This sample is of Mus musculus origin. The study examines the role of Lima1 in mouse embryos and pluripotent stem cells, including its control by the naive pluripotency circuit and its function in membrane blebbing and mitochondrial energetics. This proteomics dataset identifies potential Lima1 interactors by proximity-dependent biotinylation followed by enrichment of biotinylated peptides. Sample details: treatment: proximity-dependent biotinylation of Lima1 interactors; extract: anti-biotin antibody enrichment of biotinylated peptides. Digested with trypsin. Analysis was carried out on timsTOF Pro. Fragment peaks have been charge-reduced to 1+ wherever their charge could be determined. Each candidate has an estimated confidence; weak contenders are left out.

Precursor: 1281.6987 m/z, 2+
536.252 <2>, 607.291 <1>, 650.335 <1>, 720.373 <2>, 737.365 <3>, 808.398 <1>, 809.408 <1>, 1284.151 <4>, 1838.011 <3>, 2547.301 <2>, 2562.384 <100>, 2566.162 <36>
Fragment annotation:
* 1838.011 = y17
* 2562.384 = p
Candidate sequences:
* ISFYTLPPPTHTLPTHLSAEIVK (prob. 60%)